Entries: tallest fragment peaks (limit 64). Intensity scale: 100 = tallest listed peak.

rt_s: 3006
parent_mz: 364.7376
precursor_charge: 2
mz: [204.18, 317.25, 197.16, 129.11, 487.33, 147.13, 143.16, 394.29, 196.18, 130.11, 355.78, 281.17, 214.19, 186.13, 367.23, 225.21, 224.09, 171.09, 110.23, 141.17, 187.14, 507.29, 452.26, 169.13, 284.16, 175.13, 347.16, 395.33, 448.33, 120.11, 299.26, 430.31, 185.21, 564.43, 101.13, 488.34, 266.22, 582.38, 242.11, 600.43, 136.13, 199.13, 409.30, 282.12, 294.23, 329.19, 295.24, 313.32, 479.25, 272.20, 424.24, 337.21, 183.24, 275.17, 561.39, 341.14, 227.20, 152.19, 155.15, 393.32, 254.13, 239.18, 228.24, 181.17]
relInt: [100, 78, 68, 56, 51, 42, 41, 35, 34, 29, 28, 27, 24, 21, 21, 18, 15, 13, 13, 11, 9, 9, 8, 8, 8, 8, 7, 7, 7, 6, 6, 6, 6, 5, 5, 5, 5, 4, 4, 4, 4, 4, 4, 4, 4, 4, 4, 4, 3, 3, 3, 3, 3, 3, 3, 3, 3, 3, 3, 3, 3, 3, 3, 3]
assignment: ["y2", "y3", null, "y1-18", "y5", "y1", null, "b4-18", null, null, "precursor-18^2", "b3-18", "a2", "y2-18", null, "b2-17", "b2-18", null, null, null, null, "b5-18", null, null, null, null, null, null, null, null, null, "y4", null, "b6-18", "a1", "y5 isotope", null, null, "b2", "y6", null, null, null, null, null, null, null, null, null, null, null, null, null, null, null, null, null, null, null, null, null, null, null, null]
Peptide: QLGILGK (very strong)
Theoretical neutral mass: 727.4592 Da
Precursor mass error: +2.0 ppm
Matched intensity: 57%
Bonds covered: 6 of 6
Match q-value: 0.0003
Protein match: Putative virion structural protein 8 (SPN3US_0081, G5DEH4)
Organism: Salmonella phage
Observed mass: 727.461 Da

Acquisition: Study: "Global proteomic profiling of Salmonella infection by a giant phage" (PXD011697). Species of origin: Salmonella phage SPN3US. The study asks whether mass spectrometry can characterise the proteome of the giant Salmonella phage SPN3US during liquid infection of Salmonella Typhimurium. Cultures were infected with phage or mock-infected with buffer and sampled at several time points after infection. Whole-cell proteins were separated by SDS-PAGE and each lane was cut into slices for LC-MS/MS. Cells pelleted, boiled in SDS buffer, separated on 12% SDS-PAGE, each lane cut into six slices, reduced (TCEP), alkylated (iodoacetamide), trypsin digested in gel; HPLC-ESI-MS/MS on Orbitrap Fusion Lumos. Recorded for this sample: material: cells; medium: M9CA medium with glucose. Enzyme used for proteolysis: trypsin. MS/MS acquired on Orbitrap Fusion Lumos. MS2 resolution: low (0.5 m/z tolerance).